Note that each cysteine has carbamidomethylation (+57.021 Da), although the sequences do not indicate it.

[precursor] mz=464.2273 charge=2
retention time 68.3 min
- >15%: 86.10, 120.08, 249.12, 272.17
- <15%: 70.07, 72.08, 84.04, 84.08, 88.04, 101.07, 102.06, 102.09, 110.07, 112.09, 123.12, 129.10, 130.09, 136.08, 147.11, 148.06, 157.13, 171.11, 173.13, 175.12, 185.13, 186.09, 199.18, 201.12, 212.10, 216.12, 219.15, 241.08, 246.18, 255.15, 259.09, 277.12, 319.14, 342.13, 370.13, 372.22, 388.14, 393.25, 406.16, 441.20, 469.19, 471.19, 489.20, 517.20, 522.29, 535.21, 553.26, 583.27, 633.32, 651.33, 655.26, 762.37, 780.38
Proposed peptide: FEEEFVK
Confidence in the match: confident, 99%
Formula: C44H62N8O14 | Calculated monoisotopic mass: 926.4385 Da | Precursor error: +1.6 ppm | Share of listed intensity explained: 65% | From protein: Cytoplasmic aconitate hydratase (aco-1, Q23500) | Protein positions: 597-603 | Taxon: Caenorhabditis elegans | Measured neutral mass: 926.440 Da | Order taken from the database: none
Interpreted peaks:
y1 +K 147.11
y2 +V 246.18
y3 +F 393.25
y4 +E 522.29
y5 +E 651.33
y6 +E 780.38
b2 +FE 277.12
b3 +E 406.16
b4 +E 535.21
y1-H2O 129.10
y1-NH3 130.09
y5-H2O 633.32
y6-H2O 762.37
b4-H2O 517.20
a2 249.12
int EE-H2O 241.08
int EE 259.09
int EEE-H2O 370.13
int EEE 388.14
imm(V) 72.08
imm(E-H2O) 84.04
imm(K-NH3) 84.08
imm(E) 102.06
imm(F) 120.08

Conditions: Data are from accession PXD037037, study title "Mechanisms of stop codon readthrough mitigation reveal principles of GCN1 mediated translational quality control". Species listed for the study: Caenorhabditis elegans and Homo sapiens. Proteins were cut into peptides with trypsin. Run on Q Exactive HF, fragmented with HCD.